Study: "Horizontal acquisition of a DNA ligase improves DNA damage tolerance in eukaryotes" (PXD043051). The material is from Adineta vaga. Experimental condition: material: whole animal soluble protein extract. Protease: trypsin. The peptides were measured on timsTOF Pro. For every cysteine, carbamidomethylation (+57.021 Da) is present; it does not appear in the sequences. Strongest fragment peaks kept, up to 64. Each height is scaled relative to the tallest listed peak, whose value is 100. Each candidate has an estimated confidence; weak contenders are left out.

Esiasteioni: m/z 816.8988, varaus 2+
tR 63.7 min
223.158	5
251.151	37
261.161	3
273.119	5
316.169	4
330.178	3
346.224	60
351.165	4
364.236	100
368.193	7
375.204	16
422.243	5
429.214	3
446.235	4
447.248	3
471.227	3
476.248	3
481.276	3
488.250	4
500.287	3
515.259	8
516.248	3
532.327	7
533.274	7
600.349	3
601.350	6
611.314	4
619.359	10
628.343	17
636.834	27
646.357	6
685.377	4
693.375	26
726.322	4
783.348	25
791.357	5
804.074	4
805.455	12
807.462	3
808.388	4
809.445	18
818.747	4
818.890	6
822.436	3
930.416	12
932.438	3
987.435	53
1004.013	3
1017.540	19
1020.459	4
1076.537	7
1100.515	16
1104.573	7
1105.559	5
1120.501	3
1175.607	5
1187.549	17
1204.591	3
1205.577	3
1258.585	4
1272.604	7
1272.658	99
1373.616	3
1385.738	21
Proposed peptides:
- FLNASIGFGGSCFQK | 0.99
Chemical formula: C74H109N19O21S
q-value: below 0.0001
Observed mass: 1631.783 Da
Order not fixed by the main ion series: F1-L2, G10-C12, F13-K15
Annotation:
- b2, 261.16
- int. NAS, 273.12
- b3, 375.20
- y3, 422.24
- b4-NH3, 429.21
- b4, 446.24
- b5-H2O, 515.26
- b5-NH3, 516.25
- b5, 533.27
- b6-H2O, 628.34
- b6, 646.36
- b7-H2O, 685.38
- y6, 726.32
- y7, 783.35
- prec-NH3++, 808.39
- y8, 930.42
- y9, 987.44
- y10, 1100.52
- y11, 1187.55
- y12, 1258.59